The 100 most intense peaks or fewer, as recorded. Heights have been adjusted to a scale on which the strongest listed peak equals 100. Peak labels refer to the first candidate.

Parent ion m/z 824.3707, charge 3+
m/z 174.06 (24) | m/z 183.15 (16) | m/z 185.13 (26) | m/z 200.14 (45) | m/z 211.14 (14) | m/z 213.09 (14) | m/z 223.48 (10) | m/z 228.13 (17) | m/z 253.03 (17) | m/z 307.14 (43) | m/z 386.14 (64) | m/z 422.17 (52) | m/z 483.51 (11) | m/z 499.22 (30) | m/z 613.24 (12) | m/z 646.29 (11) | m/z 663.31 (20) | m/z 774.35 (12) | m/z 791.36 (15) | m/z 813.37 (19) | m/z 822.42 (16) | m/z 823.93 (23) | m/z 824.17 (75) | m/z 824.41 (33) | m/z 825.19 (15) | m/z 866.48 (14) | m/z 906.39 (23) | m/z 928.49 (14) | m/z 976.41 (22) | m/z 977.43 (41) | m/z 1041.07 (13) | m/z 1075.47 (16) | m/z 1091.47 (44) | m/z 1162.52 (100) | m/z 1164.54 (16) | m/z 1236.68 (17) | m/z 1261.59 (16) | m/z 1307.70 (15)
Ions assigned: 307.14 [y(2)+], 422.17 [y(3)+], 663.31 [y(5)+], 791.36 [y(6)+], 906.39 [y(7)+], 1091.47 [y(9)+], 1162.52 [y(10)+], 1261.59 [y(11)+], 174.06 [b(1)+], 386.14 [b(3)+], 499.22 [b(4)+], 646.29 [y(5)-NH3+], 774.35 [y(6)-NH3+], 183.15 [internal PL-CO], 211.14 [internal PL], 213.09 [internal DP], 228.13 [internal VAG]
Best match: [Acetyl]-MDPLWGYFSAVAGQDQQIDC[Carbamidomethyl]K
Probability: 0.99
Modifications: acetylation on the N-terminus and carbamidomethylation on C20
Elemental formula: C109H159N27O35S2
Theoretical neutral mass: 2470.0933 Da
Precursor mass error: -1.2 ppm
Intensity explained: 52%
Bonds covered: 11 of 20
Species: Nematostella vectensis
Residues the ladder does not order: D2-P3, W5-A10, G13-Q14, Q17-I18, C20-K21

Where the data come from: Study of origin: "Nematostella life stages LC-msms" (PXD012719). Organism(s): Nematostella vectensis. Proteins were digested with trypsin. Mass spectrometer used: Q Exactive. The peak lists were processed by MaxQuant, which moves fragments of known charge to their 1+ m/z.